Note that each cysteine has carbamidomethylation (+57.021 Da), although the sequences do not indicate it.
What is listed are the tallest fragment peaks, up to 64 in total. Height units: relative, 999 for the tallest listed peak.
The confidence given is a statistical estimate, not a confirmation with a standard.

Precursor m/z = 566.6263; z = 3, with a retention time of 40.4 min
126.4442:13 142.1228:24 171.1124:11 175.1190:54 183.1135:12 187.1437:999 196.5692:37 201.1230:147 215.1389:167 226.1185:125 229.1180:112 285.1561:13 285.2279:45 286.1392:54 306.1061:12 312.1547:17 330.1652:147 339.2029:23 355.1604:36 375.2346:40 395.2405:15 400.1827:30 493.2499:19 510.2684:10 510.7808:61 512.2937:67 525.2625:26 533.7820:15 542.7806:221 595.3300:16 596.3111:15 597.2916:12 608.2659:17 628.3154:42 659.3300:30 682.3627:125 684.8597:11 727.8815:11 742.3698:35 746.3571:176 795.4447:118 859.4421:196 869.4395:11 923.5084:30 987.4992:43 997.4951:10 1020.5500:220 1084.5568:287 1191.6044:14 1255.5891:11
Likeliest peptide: TLDLGNPQLSM[+15.9949]HSIR
Match confidence: high
Elemental formula: C71H120N22O24S | Theoretical neutral mass: 1696.8567 Da | Precursor mass error: +0.2 ppm | Bonds covered: 11 of 14 | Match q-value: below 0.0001 | Protein's organism: Sordaria macrospora | Precursor neutral mass: 1696.857 Da | Stretches of unproven order: T1-L2, G5-N6, S13-I14
Fragment matches:
126.4442 13 none
142.1228 24 none
171.1124 11 internal-LG
175.1190 54 y1
183.1135 12 internal-LS-H2O
187.1437 999 a2
196.5692 37 none
201.1230 147 internal-LS
215.1389 167 b2
226.1185 125 internal-PQ
229.1180 112 internal-LD
285.1561 13 internal-LGN
285.2279 45 none
286.1392 54 internal-DLG
306.1061 12 none
312.1547 17 b3-H2O
330.1652 147 b3
339.2029 23 internal-PQL
355.1604 36 none
375.2346 40 y3
395.2405 15 none
400.1827 30 internal-DLGN
493.2499 19 none
510.2684 10 none
510.7808 61 y9-CH4SO^2
512.2937 67 y4
525.2625 26 none
533.7820 15 y9-H2O^2
542.7806 221 y9^2
595.3300 16 y5-CH4SO
596.3111 15 b6-H2O
597.2916 12 b6-NH3
608.2659 17 none
628.3154 42 y11^2
659.3300 30 y5
682.3627 125 y6-CH4SO
684.8597 11 y12^2
727.8815 11 none
742.3698 35 y13^2
746.3571 176 y6
795.4447 118 y7-CH4SO
859.4421 196 y7
869.4395 11 none
923.5084 30 y8-CH4SO
987.4992 43 y8
997.4951 10 none
1020.5500 220 none
1084.5568 287 y9
1191.6044 14 none
1255.5891 11 none

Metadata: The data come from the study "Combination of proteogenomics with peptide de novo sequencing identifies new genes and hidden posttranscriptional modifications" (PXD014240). Species: Sordaria macrospora. Sample conditions: strain: R19027 (wild type); genotype: wild type; genome: PRJNA391581; material: mycelium; time: 7 days; medium: BMM liquid medium; method: trypsin digestion, pH 8. Digestion of the proteins employed trypsin.